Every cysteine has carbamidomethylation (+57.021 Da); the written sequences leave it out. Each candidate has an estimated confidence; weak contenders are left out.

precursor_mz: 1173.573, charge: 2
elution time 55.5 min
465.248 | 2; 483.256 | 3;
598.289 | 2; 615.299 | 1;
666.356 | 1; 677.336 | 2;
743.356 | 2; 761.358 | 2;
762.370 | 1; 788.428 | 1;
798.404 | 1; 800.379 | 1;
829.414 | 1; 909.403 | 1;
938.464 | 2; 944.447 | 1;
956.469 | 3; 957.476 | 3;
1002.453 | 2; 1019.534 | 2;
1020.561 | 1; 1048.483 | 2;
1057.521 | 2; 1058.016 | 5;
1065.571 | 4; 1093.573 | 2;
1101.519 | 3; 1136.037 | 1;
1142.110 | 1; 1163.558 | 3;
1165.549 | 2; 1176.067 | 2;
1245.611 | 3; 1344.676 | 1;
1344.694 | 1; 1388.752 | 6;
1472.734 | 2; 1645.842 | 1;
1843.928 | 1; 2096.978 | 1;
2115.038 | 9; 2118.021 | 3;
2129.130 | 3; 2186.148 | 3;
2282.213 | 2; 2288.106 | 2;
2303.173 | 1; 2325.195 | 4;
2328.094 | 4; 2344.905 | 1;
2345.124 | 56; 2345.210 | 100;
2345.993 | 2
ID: VEEGSLQMQVTSLDYSSFLGR
Match confidence: 90%
PTMs: none
Chemical formula: C101H160N26O36S
Calculated mass: 2345.1209 Da
Share of listed intensity explained: 10%
Source protein: Large ribosomal subunit assembly factor BipA (typA, A0A3M7L8W5)
Location: 197-217
Neutral mass: 2345.131 Da
Fragment ions:
465.248 | 2 "?"; 483.256 | 3 "?";
598.289 | 2 "?"; 615.299 | 1 "b6+";
666.356 | 1 "y6+"; 677.336 | 2 "?";
743.356 | 2 "b7+"; 761.358 | 2 "?";
762.370 | 1 "?"; 788.428 | 1 "?";
798.404 | 1 "?"; 800.379 | 1 "?";
829.414 | 1 "y7+"; 909.403 | 1 "?";
938.464 | 2 "?"; 944.447 | 1 "y8+";
956.469 | 3 "?"; 957.476 | 3 "y17-H2O++";
1002.453 | 2 "b9+"; 1019.534 | 2 "?";
1020.561 | 1 "?"; 1048.483 | 2 "?";
1057.521 | 2 "y9+"; 1058.016 | 5 "?";
1065.571 | 4 "?"; 1093.573 | 2 "?";
1101.519 | 3 "b10+"; 1136.037 | 1 "?";
1142.110 | 1 "?"; 1163.558 | 3 "?";
1165.549 | 2 "?"; 1176.067 | 2 "?";
1245.611 | 3 "y11+"; 1344.676 | 1 "y12+";
1344.694 | 1 "?"; 1388.752 | 6 "?";
1472.734 | 2 "y13+"; 1645.842 | 1 "?";
1843.928 | 1 "?"; 2096.978 | 1 "b19-H2O+";
2115.038 | 9 "?"; 2118.021 | 3 "y19+";
2129.130 | 3 "?"; 2186.148 | 3 "?";
2282.213 | 2 "?"; 2288.106 | 2 "?";
2303.173 | 1 "?"; 2325.195 | 4 "?";
2328.094 | 4 "?"; 2344.905 | 1 "?";
2345.124 | 56 "?"; 2345.210 | 100 "?";
2345.993 | 2 "?"

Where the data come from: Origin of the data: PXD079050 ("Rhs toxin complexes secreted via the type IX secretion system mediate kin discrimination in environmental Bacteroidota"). The sample is from Chryseobacterium nematophagum. Sample details: material: culture supernatant (secreted proteins); time: overnight culture; extract: TCA precipitation. The sample was digested using trypsin. MS/MS acquired on timsTOF HT.